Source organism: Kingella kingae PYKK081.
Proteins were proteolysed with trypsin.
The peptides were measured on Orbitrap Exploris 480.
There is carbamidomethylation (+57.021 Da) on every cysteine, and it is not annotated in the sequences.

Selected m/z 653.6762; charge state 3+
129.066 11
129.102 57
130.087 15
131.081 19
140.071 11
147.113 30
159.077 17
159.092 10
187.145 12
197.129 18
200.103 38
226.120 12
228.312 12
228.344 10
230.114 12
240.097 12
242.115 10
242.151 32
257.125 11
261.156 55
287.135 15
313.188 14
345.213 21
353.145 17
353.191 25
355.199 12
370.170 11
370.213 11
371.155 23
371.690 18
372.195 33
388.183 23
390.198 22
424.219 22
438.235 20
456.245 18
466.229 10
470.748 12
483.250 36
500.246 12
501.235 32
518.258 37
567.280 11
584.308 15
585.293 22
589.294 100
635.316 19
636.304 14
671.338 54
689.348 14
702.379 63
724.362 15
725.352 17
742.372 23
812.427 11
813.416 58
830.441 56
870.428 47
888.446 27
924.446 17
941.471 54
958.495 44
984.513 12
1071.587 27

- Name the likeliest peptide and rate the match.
  QTGTITSAQLQQLAQENK
Match probability: 99%

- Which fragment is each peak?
  129.102 -> y1-H2O, 130.087 -> y1-NH3, 131.081 -> y2++, 147.113 -> y1, 159.077 -> internal-TG, 200.103 -> internal-AQ, 230.114 -> b2, 242.151 -> internal-QL, 257.125 -> internal-QQ, 261.156 -> y2, 287.135 -> b3, 313.188 -> internal-AQL, 370.170 -> b4-H2O, 371.155 -> b4-NH3, 388.183 -> b4, 390.198 -> y3, 470.748 -> y8-H2O++, 500.246 -> y4-H2O, 501.235 -> y4-NH3, 518.258 -> y4, 584.308 -> b6-H2O, 585.293 -> b6-NH3, 589.294 -> y5, 671.338 -> b7-H2O, 689.348 -> b7, 702.379 -> y6, 742.372 -> b8-H2O, 812.427 -> y7-H2O, 813.416 -> y7-NH3, 830.441 -> y7, 870.428 -> b9-H2O, 888.446 -> b9, 941.471 -> y8-NH3, 958.495 -> y8, 1071.587 -> y9

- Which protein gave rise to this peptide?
  Cytolysin RtxA (rtxA, A1YKW7), residues 889 to 906; the same sequence is also encoded elsewhere (other genes: 1).

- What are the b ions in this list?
  b2, b3, b4, b7 and b9.

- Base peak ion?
  m/z 589.294 corresponds to y5, i.e. the last 5 residues (AQENK), charge 1+.